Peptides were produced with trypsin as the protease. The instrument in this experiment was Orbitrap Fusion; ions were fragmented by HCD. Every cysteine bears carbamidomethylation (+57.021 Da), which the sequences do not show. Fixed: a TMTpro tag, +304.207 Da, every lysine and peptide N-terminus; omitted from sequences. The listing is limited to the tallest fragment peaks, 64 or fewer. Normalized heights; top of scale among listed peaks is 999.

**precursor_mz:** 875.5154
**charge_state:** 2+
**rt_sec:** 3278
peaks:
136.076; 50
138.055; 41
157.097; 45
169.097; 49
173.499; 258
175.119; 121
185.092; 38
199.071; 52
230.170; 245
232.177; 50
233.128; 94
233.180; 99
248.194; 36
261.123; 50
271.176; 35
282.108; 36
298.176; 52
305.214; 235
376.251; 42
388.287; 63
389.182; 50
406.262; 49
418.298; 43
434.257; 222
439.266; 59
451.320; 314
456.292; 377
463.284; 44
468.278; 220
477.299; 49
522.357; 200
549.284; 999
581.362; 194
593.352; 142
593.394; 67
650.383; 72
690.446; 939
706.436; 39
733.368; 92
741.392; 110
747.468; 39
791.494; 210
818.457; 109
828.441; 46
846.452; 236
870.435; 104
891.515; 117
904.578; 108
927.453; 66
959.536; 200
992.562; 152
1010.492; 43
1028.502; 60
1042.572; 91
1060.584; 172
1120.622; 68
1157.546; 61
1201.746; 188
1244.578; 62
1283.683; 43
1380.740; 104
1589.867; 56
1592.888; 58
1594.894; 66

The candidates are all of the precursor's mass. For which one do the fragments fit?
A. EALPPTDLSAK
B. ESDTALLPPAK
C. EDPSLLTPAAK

The answer is C. b and y ions matched in the spectrum: 3 for A, 3 for B and 13 for C.

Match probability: 99%
Peaks accounted for:
ion	m/z
internal PS-CO	157.10
internal PA	169.10
internal PS	185.09
internal PSL	298.18
cleaved tag	305.21
a1	406.26
b1	434.26
y1	451.32
y2	522.36
b2	549.28
y3	593.39
y10-NH3²⁺	650.38
y4	690.45
b4	733.37
y5	791.49
a5	818.46
b5-H2O	828.44
b5	846.45
y6	904.58
b6	959.54
b7-H2O	1042.57
b7	1060.58
y9	1201.75